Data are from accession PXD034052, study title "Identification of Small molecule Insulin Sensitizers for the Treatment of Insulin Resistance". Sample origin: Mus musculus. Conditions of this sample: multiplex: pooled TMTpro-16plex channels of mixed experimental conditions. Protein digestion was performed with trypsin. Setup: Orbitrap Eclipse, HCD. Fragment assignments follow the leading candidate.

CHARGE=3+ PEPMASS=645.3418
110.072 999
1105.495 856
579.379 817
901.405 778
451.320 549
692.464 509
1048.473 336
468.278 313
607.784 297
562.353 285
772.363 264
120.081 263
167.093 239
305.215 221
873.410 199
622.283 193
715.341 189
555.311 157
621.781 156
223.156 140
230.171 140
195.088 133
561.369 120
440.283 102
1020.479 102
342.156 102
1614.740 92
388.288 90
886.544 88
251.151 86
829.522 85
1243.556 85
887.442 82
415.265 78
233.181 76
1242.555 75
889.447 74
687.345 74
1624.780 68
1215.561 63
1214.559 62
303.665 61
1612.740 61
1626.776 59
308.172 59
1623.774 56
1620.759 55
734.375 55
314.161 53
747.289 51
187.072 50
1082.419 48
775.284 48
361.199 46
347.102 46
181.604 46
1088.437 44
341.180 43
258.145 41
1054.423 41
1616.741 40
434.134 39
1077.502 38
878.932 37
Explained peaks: 110.072 [immonium H], 1105.495 [b7], 579.379 [y2], 901.405 [b5], 451.320 [y1], 692.464 [y3], 1048.473 [b6], 468.278 [b1], 562.353 [y2-NH3], 772.363 [b4], 120.081 [immonium F], 167.093 [int(GH-CO)], 305.215 [cleaved tag], 873.410 [a5], 622.283 [b8^2+ isotope], 715.341 [b3], 555.311 [b2], 621.781 [b8^2+], 223.156 [int(HI-CO)], 195.088 [int(GH)], 561.369 [y2-H2O], 440.283 [a1], 1020.479 [a6], 342.156 [int(FGH)], 886.544 [y5], 251.151 [int(HI)], 829.522 [y4], 1243.556 [b8 isotope], 415.265 [y4^2+], 1242.555 [b8], 687.345 [a3], 1215.561 [a8 isotope], 1214.559 [a8], 308.172 [int(GHI)], 187.072 [int(GE)], 347.102 [int(C[Carbamidomethyl]GE)], 434.134 [int(SC[Carbamidomethyl]GE)], 1077.502 [a7]
Interpretation: [TMTpro]-YSC[Carbamidomethyl]GEFGHIQK[TMTpro], very high
Theoretical neutral mass: 1933.0013 Da; Precursor mass error: +1.2 ppm; Intensity explained: 83%; Cleavages seen: 10 of 10; Species: Mus musculus; Cleavage: one end was not made by the enzyme; Order not fixed by the main ion series: none